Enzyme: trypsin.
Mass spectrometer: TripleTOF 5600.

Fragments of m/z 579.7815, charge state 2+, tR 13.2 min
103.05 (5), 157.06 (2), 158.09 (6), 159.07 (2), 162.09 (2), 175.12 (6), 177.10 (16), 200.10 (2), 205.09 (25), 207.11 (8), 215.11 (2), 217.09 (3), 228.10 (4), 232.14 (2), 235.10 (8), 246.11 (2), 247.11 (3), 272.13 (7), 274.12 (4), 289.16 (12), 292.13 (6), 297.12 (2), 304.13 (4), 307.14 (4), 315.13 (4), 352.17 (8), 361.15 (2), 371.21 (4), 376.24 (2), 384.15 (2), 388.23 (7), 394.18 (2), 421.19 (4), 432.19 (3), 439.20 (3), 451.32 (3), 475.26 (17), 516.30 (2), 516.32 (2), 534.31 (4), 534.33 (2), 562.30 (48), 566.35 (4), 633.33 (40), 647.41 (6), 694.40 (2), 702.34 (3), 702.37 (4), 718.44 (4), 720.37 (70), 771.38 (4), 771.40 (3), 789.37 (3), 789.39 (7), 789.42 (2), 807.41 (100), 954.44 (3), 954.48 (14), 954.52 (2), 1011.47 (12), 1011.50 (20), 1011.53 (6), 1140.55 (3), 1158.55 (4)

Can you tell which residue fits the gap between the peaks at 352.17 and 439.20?
The distance between the peaks is 87.03, which fits the residue mass of serine (S), 87.03.

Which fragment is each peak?
175.12 y1, 205.09 b2, 215.11 y2-17, 232.14 y2, 272.13 y3-17, 289.16 y3, 352.17 b3, 371.21 y4-17, 388.23 y4, 421.19 b4-18, 439.20 b4, 475.26 y5, 562.30 y6, 633.33 y7, 702.34 y8-18, 720.37 y8, 789.39 y9-18, 807.41 y9, 954.48 y10, 1011.47 y11, 1158.55 prec

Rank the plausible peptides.
FGFSSASSVGGR
Probability correct: 0.99
Next best: none found

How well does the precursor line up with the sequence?
The calculated value is m/z 579.7805, and the resulting error is +1.6 ppm.

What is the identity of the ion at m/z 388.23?
m/z 388.23 is y4: the last 4 residues (VGGR), charge 1+.